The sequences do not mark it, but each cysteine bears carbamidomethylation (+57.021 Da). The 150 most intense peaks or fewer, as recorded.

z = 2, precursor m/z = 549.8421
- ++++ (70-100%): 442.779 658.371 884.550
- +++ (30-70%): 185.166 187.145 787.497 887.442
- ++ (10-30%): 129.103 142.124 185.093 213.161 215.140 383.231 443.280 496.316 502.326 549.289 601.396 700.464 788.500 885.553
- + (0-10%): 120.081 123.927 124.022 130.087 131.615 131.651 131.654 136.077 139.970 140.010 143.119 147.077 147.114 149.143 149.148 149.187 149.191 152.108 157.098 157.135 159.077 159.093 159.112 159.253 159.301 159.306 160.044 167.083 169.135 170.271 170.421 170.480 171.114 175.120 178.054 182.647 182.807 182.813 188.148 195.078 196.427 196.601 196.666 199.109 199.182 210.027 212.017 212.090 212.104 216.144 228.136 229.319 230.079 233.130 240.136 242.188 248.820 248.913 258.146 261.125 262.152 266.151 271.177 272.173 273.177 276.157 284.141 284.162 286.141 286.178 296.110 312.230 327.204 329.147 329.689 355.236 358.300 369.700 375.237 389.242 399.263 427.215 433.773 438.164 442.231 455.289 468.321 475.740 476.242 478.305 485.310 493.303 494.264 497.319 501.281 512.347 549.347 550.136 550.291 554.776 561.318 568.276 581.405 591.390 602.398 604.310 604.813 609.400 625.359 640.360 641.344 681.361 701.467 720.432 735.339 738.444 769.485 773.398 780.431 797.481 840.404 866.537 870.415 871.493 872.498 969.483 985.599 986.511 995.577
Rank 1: ITPSVVLIEK, probability 99%
Chemical formula: C51H91N11O15
Precursor mass error: +0.0 ppm
Explained intensity: 52%
Backbone bonds with an ion: 9 of 9
Order taken from the database: none
Peak assignments: 442.779 y8++, 884.550 y8, 787.497 y7, 187.145 a2, 443.280 y8++ iso1, 215.140 b2, 700.464 y6, 601.396 y5, 885.553 y8 iso1, 496.316 int. PSVVL, 502.326 y4, 185.093 int. PS, 383.231 int. PSVV, 788.500 y7 iso1, 129.103 y1-H2O, 389.242 y3, 609.400 int. PSVVLI, 284.162 int. PSV, 147.114 y1, 157.098 int. PS-CO, 266.151 int. PSV-H2O, 276.157 y2, 258.146 y2-H2O, 701.467 y6 iso1, 167.083 int. PS-H2O, 493.303 y9++, 399.263 int. SVVL, 602.398 y5 iso1, 985.599 y9, 130.087 y1-NH3, 497.319 int. PSVVL iso1, 171.114 int. TP-CO, 769.485 y7-H2O, 286.178 int. SVV, 312.230 int. VVL, 433.773 y8-H2O++, 866.537 y8-H2O, 188.148 a2 iso1, 286.141 int. TPS, 199.109 int. TP, 216.144 b2 iso1, 455.289 int. VLIE
Further peaks fit a co-eluting peptide: LVNDPWLSR, charge 2, m/z 550.30; its peaks: 175.120 y1, 213.161 b2, 262.152 y2, 327.204 b3, 375.237 y3, 442.231 b4, 561.318 y4, 658.371 y5, 773.398 y6, 887.442 y7, 986.511 y8

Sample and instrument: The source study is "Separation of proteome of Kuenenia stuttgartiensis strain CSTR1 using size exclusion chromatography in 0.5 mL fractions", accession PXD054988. The material is from Candidatus Kuenenia stuttgartensis. The sample: run type: fraction series; strain: CSTR1; material: cell extract; extract: size exclusion fraction F17 (0.5 mL); fraction: F17. The digesting enzyme was trypsin. Which instrument and fragmentation? Orbitrap Fusion and HCD.